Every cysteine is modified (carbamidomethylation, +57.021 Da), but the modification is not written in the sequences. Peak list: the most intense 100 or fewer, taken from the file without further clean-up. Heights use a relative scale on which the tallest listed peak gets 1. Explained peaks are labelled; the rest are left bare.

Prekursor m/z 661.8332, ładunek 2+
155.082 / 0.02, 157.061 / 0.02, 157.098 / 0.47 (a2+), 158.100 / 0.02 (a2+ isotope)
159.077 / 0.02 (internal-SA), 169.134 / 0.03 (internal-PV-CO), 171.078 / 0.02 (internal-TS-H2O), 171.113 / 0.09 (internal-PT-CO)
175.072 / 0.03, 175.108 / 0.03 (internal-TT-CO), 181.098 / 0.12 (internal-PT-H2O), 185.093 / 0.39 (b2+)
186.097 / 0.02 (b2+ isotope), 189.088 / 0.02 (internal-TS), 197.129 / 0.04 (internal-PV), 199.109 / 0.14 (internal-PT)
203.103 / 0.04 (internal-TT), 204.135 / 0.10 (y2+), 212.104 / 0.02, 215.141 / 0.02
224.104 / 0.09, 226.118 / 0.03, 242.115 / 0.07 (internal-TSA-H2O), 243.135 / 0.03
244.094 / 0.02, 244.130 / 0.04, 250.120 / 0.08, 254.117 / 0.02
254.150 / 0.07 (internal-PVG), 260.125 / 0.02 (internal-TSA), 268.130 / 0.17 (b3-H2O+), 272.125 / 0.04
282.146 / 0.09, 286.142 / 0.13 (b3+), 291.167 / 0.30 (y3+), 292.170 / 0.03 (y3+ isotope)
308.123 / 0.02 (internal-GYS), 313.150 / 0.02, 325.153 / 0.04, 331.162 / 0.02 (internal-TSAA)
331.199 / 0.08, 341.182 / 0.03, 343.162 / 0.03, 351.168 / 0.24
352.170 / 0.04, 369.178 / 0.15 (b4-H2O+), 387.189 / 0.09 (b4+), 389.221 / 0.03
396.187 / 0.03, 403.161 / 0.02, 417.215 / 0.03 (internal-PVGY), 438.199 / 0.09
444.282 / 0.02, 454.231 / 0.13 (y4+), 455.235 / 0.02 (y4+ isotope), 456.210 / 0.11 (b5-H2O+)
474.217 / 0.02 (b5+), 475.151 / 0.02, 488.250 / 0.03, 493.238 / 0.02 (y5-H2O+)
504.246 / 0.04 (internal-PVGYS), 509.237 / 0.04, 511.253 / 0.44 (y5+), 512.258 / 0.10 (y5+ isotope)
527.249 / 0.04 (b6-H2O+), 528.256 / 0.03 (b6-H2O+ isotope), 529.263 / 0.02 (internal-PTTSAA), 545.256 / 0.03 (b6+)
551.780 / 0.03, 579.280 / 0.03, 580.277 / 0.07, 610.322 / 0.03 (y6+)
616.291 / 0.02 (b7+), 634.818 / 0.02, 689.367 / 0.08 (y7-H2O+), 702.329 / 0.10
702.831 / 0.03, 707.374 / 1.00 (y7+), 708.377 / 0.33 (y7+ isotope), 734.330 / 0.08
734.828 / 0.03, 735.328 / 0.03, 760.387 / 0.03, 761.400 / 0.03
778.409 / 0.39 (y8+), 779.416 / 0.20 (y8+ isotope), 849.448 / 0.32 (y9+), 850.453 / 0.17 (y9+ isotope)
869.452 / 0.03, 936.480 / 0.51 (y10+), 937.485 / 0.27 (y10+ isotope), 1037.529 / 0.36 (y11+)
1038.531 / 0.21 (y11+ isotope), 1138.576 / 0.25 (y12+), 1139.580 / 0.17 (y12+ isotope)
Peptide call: SPTTSAAPVGYSGK - 0.99
Modifications: none
Precursor error: +0.3 ppm
Neutral mass: 1321.652 Da

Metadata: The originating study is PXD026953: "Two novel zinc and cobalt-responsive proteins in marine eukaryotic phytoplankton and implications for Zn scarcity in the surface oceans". The study asks how marine diatoms respond at the proteome level to scarce zinc and cobalt, and identifies two Zn/Co responsive proteins (ZCRP-A and ZCRP-B). In this dataset, Thalassiosira pseudonana cultures grown with added zinc (no cobalt) or with a range of added cobalt (no zinc) were analysed by label-free global proteomics. Experimental condition: organism: Thalassiosira pseudonana; strain: CCMP1335; material: whole cells; treatment: cobalt added (no zinc); time: log phase; medium: EDTA-buffered trace metal seawater medium. Proteolytic enzyme: trypsin. The spectra were recorded on Q Exactive.